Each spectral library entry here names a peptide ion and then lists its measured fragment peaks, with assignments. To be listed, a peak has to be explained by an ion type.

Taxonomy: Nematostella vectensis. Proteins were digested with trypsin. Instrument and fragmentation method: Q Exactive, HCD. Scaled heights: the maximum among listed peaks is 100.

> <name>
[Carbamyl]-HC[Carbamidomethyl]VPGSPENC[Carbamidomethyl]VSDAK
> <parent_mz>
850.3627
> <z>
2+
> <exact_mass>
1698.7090
129.102	38 y1-H2O
130.086	13 y1-NH3
147.113	18 y1
153.077	18 a1
181.072	29 b1
218.150	7 y2
341.103	46 b2
420.208	4 y4
440.170	26 b3
468.208	4 int PGSPE
680.320	5 y13++
793.355	18 y7
1019.451	20 y9
1242.536	5 y12-H2O
1243.527	5 y12-NH3
1260.549	100 y12
1359.621	7 y13
Chance of being right: 0.90

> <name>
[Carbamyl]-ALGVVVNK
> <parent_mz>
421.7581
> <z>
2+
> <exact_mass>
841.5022
72.081	13 imm V
84.081	4 imm K-NH3
86.097	100 imm L/I
87.056	15 a1
115.051	21 b1
129.102	11 y1-H2O
130.086	2 y1-NH3
147.113	5 y1
157.097	1 int GV
171.113	1 int LG
199.144	2 int VV
200.139	4 a2
214.118	1 int VN
228.134	11 b2
244.130	2 y2-NH3
256.166	8 int GVV
261.156	16 y2
270.181	2 int LGV
285.156	11 b3
313.187	2 int VVN
343.198	2 y3-NH3
355.234	3 int GVVV
360.225	9 y3
364.736	1 y7++
384.224	2 b4
459.292	13 y4
558.358	3 y5
615.382	27 y6
728.466	5 y7
Chance of being right: 0.90